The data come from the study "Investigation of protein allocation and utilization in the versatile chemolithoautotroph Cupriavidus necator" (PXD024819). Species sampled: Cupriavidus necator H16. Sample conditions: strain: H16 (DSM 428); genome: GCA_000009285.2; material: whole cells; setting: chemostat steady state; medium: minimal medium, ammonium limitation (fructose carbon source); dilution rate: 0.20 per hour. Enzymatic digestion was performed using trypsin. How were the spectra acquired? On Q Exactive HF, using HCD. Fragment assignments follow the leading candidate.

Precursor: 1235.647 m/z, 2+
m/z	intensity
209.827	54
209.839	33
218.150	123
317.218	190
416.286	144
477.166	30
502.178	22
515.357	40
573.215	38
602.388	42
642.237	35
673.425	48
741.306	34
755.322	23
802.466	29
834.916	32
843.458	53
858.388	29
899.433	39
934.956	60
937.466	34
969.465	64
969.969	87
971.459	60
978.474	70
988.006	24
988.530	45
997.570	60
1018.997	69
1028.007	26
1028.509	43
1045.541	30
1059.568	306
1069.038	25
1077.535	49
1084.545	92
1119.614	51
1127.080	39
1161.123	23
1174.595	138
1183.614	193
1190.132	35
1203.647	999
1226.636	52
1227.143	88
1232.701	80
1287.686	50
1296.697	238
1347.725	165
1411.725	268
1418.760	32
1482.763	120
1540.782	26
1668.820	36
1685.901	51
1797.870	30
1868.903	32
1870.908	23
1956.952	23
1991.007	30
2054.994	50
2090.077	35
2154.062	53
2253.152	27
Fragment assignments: 218.150 -> y2, 317.218 -> y3, 416.286 -> y4, 515.357 -> y5, 602.388 -> y6, 673.425 -> y7, 802.466 -> y8, 988.530 -> y10, 1059.568 -> y11, 1174.595 -> y12, 1287.686 -> y13, 997.570 -> y19^2+, 477.166 -> b4, 971.459 -> b8, 1084.545 -> b9, 1183.614 -> b10, 1296.697 -> b11, 1411.725 -> b12, 1482.763 -> b13, 1668.820 -> b15, 834.916 -> b15^2+, 1797.870 -> b16, 899.433 -> b16^2+, 1868.903 -> b17, 934.956 -> b17^2+, 978.474 -> b18^2+, 2054.994 -> b19, 1028.007 -> b19^2+, 2154.062 -> b20, 1077.535 -> b20^2+, 2253.152 -> b21, 1127.080 -> b21^2+, 1119.614 -> b10-64, 1232.701 -> b11-64, 1347.725 -> b12-64, 1418.760 -> b13-64, 969.465 -> b18-18^2+, 1991.007 -> b19-64, 1018.997 -> b19-18^2+, 2090.077 -> b20-64, 1203.647 -> parent-64^2+, 1226.636 -> parent-18^2+, 1227.143 -> parent-17^2+, 969.969 -> b18-18^2+ isotope, 1028.509 -> b19^2+ isotope
First choice: AM(ox)EEPLRQIVLN(deam)AGEEASVVVAK
Probability: 99%
Chemical formula: C106H180N28O37S
Calculated mass: 2469.2785 Da
Explained intensity: 88%
Backbone bonds with an ion: 14 of 22
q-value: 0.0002
From protein: Chaperonin GroEL (groEL, Q0KDR7)
Position in protein: 446-468
Neutral mass: 2469.279 Da